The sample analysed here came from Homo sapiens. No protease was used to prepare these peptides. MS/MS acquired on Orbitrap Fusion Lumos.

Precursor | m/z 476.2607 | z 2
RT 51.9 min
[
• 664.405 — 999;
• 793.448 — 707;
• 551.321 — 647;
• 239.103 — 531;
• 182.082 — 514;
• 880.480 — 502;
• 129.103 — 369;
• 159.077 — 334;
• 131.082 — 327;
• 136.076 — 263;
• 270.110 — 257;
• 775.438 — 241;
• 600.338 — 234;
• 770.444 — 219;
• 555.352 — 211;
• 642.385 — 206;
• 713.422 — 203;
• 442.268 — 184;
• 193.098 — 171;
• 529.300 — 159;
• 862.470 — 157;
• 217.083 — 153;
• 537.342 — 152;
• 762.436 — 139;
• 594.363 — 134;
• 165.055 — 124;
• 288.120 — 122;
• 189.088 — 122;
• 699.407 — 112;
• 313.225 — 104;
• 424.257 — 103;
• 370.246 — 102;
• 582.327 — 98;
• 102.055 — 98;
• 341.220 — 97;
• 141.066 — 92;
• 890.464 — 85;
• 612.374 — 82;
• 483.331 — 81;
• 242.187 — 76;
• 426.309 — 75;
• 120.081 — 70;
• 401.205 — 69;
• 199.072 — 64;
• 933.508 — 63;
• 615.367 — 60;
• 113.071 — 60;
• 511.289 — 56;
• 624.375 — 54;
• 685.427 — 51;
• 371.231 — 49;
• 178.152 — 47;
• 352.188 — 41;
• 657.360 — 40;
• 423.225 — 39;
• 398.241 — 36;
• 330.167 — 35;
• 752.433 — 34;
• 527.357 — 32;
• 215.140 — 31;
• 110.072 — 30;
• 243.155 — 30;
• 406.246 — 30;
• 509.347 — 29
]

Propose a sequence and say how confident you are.
ASELKALGY
Confidence: firm

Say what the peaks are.
102.055: E immonium
131.082: a2
136.076: Y immonium
141.066: b2-H2O
159.077: b2
182.082: y1
189.088: int SE-CO
199.072: int SE-H2O
217.083: int SE
239.103: y2
242.187: int LK
270.110: b3-H2O
288.120: b3
313.225: int LKA
330.167: int SEL
352.188: y3
370.246: int KALG
371.231: int ELK
401.205: b4
423.225: y4
426.309: int LKAL
442.268: int ELKA
511.289: b5-H2O
529.300: b5
551.321: y5
582.327: b6-H2O
600.338: b6
664.405: y6
685.427: a7
713.422: b7
752.433: b8-H2O
770.444: b8
775.438: y7-H2O
793.448: y7
862.470: y8-H2O
880.480: y8

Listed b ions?
b2, b3, b4, b5, b6, b7 and b8.